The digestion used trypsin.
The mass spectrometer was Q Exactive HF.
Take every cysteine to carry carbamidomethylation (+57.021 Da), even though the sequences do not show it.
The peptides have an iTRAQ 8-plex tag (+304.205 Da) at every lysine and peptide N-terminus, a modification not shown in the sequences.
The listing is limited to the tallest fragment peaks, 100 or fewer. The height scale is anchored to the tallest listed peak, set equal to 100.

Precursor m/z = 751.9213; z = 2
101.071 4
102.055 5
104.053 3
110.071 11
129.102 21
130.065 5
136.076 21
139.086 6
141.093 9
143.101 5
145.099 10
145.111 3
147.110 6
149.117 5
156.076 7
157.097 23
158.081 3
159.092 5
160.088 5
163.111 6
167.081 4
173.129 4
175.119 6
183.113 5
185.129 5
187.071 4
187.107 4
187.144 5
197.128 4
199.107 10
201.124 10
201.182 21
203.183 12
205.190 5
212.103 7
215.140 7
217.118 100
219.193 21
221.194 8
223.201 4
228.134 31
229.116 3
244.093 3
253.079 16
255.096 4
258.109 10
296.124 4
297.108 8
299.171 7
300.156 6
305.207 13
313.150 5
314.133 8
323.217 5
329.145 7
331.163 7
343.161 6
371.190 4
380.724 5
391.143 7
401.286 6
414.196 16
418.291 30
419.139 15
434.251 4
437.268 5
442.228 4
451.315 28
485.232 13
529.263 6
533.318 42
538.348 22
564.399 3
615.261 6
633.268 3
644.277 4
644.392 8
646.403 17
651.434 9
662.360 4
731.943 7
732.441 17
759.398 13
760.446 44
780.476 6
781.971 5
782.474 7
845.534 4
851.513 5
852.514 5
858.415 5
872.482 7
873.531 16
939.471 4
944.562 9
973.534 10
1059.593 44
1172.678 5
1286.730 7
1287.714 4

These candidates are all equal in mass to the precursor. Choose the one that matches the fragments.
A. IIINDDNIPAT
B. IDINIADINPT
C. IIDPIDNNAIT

Result: B, IDINIADINPT. The matched b and y ions number 2 for A, 11 for B and 2 for C.

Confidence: 99%
Assignments: 217.118 (y2) | 331.163 (y3) | 418.291 (b1) | 533.318 (b2) | 646.403 (b3) | 760.446 (b4) | 873.531 (b5) | 944.562 (b6) | 1059.593 (b7) | 1172.678 (b8) | 1286.730 (b9) | 102.055 (y1-H2O) | 199.107 (y2-H2O) | 313.150 (y3-H2O) | 314.133 (y3-NH3) | 845.534 (a5) | 299.171 (int(NIA)) | 300.156 (int(IAD)) | 343.161 (int(DIN)) | 414.196 (int(NIAD))